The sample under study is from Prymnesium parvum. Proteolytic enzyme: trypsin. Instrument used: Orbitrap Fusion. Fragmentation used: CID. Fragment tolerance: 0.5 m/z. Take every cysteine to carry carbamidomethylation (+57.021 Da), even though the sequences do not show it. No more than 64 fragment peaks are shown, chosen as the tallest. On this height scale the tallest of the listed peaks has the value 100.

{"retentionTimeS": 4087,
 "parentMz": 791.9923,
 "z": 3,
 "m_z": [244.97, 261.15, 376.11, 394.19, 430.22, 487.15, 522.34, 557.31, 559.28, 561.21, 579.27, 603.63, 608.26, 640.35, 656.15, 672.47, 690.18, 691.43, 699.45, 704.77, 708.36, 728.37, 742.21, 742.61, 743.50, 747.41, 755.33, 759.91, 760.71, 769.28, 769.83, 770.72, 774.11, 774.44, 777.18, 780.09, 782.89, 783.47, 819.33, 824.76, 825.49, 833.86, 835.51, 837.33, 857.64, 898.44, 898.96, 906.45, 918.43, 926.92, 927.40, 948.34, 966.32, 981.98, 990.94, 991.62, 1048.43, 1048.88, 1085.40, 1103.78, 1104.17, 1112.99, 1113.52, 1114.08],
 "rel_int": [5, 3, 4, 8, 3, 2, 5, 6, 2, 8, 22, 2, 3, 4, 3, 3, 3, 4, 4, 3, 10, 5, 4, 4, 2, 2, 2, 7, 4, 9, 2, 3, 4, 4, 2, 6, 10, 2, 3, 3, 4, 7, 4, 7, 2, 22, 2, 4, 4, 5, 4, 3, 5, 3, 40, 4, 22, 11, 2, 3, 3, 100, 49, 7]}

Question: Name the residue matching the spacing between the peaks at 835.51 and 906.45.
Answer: A difference of 70.94 is observed; it matches alanine (A), residue mass 71.04.

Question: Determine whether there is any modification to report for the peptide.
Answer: No reportable modification.

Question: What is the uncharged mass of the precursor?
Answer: 2372.955 Da, found by subtracting 1.00728 from the m/z and multiplying the difference by 3.

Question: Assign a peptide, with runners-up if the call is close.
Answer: KVDTIDYADEEEEEEGKDEM
ID confidence: near certain, 99%

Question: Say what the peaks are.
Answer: 376.11 [y3-H2O], 394.19 [y3], 522.34 [y4], 557.31 [b5], 561.21 [y5-H2O], 579.27 [y5], 640.35 [b11++], 672.47 [b6], 708.36 [y6], 769.28 [b13++], 819.33 [y7-H2O], 833.86 [b14++], 835.51 [b7], 837.33 [y7], 898.44 [b15++], 906.45 [b8], 926.92 [b16++], 948.34 [y8-H2O], 990.94 [b17++], 1048.43 [b18++], 1112.99 [b19++]

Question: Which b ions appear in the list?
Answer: b5, b6, b7, b8, b11, b13, b14, b15, b16, b17, b18 and b19.

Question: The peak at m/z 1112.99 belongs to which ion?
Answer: m/z 1112.99 = b19++; the first 19 residues (KVDTIDYADEEEEEEGKDE), charge 2+.

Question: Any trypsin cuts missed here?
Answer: Count: 2. Location: after K1 and K17.